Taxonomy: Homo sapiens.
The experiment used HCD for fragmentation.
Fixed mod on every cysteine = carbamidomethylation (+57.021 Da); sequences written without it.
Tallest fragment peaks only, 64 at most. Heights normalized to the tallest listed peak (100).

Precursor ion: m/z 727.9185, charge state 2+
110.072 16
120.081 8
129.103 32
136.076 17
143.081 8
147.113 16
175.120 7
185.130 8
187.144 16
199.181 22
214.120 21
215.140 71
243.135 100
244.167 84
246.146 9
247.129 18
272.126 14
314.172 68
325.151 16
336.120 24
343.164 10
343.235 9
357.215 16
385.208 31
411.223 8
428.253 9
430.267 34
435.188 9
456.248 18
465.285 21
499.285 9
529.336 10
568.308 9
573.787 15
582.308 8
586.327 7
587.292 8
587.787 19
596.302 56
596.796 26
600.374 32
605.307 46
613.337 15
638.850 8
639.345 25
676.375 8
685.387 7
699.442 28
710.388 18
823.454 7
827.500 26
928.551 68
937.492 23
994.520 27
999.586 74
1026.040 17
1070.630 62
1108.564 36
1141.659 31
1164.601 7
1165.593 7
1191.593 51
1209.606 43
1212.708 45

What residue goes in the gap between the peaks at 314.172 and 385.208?
That is a gap of 71.036, so it matches alanine (A) (residue mass 71.037).

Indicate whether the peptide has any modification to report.
No modifications to list.

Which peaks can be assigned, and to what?
y1-H2O: 129.103
internal AA: 143.081
y1: 147.113
internal AAA: 214.120
a2: 215.140
b2: 243.135
y2: 244.167
internal EAA: 272.126
b3: 314.172
internal EAAA: 343.164
y3: 343.235
a4: 357.215
b4: 385.208
a5: 428.253
y4: 430.267
b5: 456.248
y5: 529.336
y6: 600.374
y7: 699.442
y8: 827.500
y9: 928.551
y10: 999.586
y11: 1070.630
y12: 1141.659
y13: 1212.708

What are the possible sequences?
  LEAAAATQVAVSVPK: 99%

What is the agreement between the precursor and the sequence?
A theoretical m/z of 727.9143 puts the error at +5.8 ppm.

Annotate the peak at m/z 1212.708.
The ion y13 gives the peak at m/z 1212.708; it corresponds to the last 13 residues (AAAATQVAVSVPK), charge 1+.

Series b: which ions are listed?
b2, b3, b4 and b5.